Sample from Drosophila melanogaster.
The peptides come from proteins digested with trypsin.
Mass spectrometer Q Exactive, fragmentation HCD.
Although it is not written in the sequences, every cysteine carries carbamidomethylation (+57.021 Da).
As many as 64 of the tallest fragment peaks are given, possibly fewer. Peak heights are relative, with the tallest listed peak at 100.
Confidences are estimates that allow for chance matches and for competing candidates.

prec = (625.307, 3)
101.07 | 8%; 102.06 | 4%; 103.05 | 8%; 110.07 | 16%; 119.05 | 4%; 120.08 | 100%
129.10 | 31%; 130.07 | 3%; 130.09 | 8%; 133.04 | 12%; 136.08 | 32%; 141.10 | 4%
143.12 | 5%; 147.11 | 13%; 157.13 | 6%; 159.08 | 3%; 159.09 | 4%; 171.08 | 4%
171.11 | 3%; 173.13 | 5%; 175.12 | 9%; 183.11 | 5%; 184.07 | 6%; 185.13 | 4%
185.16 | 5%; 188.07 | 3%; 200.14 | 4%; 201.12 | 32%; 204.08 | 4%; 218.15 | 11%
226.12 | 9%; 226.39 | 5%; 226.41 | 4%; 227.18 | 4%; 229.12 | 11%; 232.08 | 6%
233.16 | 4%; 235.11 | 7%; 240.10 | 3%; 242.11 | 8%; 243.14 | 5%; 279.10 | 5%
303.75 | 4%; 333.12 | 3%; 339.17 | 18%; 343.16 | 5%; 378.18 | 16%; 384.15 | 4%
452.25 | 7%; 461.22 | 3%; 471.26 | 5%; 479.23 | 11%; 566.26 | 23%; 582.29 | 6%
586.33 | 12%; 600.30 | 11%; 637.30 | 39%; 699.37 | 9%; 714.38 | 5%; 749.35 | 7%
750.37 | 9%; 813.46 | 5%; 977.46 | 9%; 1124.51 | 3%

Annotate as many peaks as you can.
102.06: Imm-E
120.08: Imm-F
129.10: y1-H2O
130.09: y1-NH3
133.04: Imm-C(cam)
136.08: Imm-Y
147.11: y1
157.13: internal LA-CO
159.08: internal AS
185.13: internal LA
200.14: y2-H2O
201.12: a2
204.08: internal CA-CO
218.15: y2
229.12: b2
232.08: internal CA
243.14: internal NK
279.10: internal YD
333.12: internal TCA
343.16: b3
378.18: y3
461.22: y4-H2O
471.26: b4
479.23: y4
566.26: y5
582.29: b5-H2O
600.30: b5
637.30: y6
699.37: b6
750.37: y7
977.46: b8
1124.51: b9

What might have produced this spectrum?
DLNKEVYDFLASTCAK (confidence 99%)

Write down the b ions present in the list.
b2, b3, b4, b5, b6, b8 and b9.

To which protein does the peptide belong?
Aconitate hydratase, mitochondrial (mAcon1, Q9VIE8), residues 152 to 167.